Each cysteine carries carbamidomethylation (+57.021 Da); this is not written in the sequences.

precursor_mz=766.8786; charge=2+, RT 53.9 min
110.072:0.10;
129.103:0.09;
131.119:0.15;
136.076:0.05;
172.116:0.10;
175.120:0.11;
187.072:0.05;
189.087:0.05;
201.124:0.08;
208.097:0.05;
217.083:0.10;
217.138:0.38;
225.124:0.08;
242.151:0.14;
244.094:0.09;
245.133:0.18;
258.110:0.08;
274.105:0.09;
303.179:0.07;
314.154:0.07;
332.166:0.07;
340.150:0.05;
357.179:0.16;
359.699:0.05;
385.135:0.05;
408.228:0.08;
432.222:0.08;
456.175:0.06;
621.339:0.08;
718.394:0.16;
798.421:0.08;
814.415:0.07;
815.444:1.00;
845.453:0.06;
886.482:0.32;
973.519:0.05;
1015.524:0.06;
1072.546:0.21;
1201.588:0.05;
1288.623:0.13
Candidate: MLSEGEAPPPTFTR, probability 99%
Calculated mass: 1531.7341 Da; Bonds covered: 9 of 13; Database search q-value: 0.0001; Source protein: Sulfate adenylyltransferase (sat, Q1Q354); Residues: 361-374; Species: Kuenenia stuttgartiensis; Precursor neutral mass: 1531.743 Da; Residues whose order the peaks leave open: M1-L2, P10-T13
Peak annotations:
y1 175.120
y5 621.339
y6 718.394
y7 815.444
y7(2+) 408.228
y8 886.482
y9 1015.524
y10 1072.546
y11 1201.588
y12 1288.623
b2 245.133
b3 332.166
y7-17 798.421
b3-18 314.154
a2 217.138
int(EG) 187.072
int(SE-28) 189.087
int(LS) 201.124
int(SE) 217.083
int(GEA) 258.110
int(SEG) 274.105

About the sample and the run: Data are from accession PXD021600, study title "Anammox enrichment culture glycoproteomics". Species listed for the study: Candidatus Kuenenia stuttgartensis and Candidatus Brocadia sapporoensis. Recorded for this sample: material: enrichment culture biomass. The digesting enzyme was trypsin. The instrument in this experiment was Q Exactive; ions were fragmented by HCD.